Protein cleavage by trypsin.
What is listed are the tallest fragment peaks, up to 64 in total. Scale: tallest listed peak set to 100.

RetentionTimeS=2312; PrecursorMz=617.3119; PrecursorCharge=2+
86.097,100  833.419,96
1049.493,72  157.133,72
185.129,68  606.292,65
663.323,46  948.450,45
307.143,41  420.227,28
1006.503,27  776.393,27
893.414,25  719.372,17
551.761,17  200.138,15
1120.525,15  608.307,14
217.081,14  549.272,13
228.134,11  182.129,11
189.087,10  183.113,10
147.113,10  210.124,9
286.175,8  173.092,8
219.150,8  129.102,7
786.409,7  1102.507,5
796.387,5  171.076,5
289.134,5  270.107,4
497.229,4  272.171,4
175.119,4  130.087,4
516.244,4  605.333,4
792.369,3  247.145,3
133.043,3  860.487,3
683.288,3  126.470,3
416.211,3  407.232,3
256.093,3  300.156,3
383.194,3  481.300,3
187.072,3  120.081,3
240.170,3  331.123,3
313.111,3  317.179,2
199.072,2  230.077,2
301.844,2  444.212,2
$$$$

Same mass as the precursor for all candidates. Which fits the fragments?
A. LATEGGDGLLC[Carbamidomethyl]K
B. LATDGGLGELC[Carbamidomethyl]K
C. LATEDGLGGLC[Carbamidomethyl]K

Answer: B

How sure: firm
Peak identities: 86.097 -> imm(L/I); 833.419 -> y_8+; 1049.493 -> y_10+; 157.133 -> a_2+; 185.129 -> b_2+; 606.292 -> y_5+; 948.450 -> y_9+; 307.143 -> y_2+; 420.227 -> y_3+; 776.393 -> y_7+; 719.372 -> y_6+; 551.761 -> y_11-H2O++; 1120.525 -> y_11+; 608.307 -> p-H2O++; 217.081 -> TD internal; 549.272 -> y_4+; 228.134 -> GGL internal; 189.087 -> TD-CO internal; 147.113 -> y_1+; 286.175 -> b_3+; 173.092 -> AT internal; 129.102 -> y_1-H2O+; 796.387 -> b_9-H2O+; 289.134 -> y_2-H2O+; 130.087 -> y_1-NH3+; 516.244 -> y_10-H2O++; 133.043 -> imm(C(cam)); 300.156 -> LGE internal; 383.194 -> b_4-H2O+; 187.072 -> GE internal; 331.123 -> TDGG internal; 199.072 -> TD-H2O internal; 230.077 -> DGG internal